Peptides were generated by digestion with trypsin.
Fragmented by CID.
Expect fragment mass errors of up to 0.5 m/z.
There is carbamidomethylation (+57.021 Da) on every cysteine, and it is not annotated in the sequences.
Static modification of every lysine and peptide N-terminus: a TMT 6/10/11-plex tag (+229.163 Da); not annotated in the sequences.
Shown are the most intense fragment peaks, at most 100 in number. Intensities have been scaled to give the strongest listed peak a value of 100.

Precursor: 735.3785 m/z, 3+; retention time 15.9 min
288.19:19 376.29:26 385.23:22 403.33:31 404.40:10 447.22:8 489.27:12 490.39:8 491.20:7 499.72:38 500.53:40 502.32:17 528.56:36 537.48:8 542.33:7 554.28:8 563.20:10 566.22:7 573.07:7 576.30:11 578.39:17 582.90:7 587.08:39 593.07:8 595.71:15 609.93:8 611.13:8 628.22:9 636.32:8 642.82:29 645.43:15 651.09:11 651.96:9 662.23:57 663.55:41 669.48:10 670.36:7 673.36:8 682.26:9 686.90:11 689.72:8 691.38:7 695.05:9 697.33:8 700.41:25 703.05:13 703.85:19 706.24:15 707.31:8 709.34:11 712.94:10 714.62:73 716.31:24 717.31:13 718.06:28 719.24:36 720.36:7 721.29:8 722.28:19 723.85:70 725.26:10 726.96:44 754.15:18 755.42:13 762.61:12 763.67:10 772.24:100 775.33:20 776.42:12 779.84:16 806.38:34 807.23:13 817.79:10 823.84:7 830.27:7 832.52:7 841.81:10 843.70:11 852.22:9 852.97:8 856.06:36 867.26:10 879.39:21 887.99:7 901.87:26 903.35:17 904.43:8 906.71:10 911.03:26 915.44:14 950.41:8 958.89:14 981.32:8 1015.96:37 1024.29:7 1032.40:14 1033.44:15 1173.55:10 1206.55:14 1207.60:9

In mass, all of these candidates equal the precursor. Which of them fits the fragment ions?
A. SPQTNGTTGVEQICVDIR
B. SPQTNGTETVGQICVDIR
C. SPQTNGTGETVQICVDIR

Result: A, SPQTNGTTGVEQICVDIR. The matched b and y ions number 11 for A, 9 for B and 9 for C.

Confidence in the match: 0.99
Marked peaks: 288.19 (y2) | 403.33 (y3) | 404.40 (y3 iso1) | 502.32 (y4) | 528.56 (b9-H2O++) | 537.48 (b9++) | 542.33 (b3) | 566.22 (y9++) | 587.08 (b10++) | 645.43 (y11++) | 662.23 (y5) | 772.24 (b13++) | 775.33 (y6) | 776.42 (y6 iso1) | 903.35 (y7) | 904.43 (y7 iso1) | 915.44 (b7) | 958.89 (b16++) | 1015.96 (b17++) | 1032.40 (y8)